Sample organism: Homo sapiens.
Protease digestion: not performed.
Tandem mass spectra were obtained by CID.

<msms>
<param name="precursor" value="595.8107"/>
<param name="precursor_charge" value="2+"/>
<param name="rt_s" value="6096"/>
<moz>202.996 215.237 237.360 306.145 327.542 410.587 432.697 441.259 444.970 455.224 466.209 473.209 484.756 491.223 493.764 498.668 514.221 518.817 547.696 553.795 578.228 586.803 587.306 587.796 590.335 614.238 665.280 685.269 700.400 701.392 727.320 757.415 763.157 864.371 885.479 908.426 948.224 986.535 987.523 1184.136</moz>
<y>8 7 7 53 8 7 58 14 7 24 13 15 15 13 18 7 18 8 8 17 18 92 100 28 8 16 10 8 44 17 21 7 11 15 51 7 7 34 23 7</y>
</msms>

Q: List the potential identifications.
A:
1) STLRELGQTW (confidence 99%)

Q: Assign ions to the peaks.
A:
306.145 y2
473.209 y4-18
484.756 b9-18^2
491.223 y4
493.764 b9^2
586.803 prec-18^2
587.306 b5
700.400 b6
757.415 b7
885.479 b8
986.535 b9

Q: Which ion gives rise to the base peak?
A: m/z 587.306 is assigned as b5, that is, the first 5 residues (STLRE), charge 1+.

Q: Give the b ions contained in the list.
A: b5, b6, b7, b8 and b9.

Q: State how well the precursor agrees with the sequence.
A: Calc. m/z 595.8118, error -1.9 ppm.

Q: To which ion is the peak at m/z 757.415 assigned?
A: m/z 757.415, ion b7, the first 7 residues (STLRELG), charge 1+.